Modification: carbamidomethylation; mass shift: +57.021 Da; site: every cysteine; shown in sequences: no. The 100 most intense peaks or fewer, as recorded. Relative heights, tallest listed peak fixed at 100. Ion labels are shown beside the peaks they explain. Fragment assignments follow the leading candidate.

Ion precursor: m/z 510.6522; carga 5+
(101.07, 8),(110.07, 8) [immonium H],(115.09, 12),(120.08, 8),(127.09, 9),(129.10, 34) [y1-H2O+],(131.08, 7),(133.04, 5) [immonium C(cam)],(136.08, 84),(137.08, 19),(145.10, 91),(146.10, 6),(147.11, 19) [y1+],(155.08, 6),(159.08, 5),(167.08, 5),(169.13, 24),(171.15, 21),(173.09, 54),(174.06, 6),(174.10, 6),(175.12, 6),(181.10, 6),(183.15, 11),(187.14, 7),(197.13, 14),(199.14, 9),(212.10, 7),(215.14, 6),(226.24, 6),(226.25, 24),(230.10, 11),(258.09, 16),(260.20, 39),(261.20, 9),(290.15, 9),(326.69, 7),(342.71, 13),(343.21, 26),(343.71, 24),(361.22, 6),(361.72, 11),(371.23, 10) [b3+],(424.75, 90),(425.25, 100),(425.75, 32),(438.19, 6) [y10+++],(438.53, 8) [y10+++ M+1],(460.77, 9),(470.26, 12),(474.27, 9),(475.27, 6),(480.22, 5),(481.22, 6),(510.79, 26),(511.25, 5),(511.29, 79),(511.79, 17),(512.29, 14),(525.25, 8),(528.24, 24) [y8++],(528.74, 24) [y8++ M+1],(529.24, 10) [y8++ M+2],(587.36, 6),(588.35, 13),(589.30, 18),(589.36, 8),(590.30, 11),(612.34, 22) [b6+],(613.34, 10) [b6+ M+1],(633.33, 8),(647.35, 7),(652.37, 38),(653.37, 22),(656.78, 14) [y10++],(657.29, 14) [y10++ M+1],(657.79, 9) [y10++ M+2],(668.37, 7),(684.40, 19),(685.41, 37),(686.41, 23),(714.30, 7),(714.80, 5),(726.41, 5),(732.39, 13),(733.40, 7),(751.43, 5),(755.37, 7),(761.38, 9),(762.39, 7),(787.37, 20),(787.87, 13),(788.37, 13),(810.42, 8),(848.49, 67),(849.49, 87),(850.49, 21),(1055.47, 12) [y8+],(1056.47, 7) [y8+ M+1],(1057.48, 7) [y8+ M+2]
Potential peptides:
1. KLEPSGPISTINPCPPCKECHK - 0.90
Molecular formula: C108H177N31O34S3
Theoretical neutral mass: 2548.2236 Da
Explained intensity: 13%
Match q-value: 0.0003
Neutral mass: 2548.225 Da
Stretches of unproven order: K1-E3, P4-G6, P7-N12, P13-C14, P15-H21

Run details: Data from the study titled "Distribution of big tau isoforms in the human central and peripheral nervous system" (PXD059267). Origin (species): Homo sapiens. The study maps the distribution of big tau, a longer tau isoform containing exon 4a-long of MAPT, across human central and peripheral nervous tissues by mass spectrometry. These runs analyse tryptic digests of human spinal cord, sciatic nerve and brain tissue to confirm the big tau sequence. Sample details: material: spinal cord. The proteins had been digested by trypsin. Fragmentation by HCD; spectra measured on Orbitrap Exploris 480.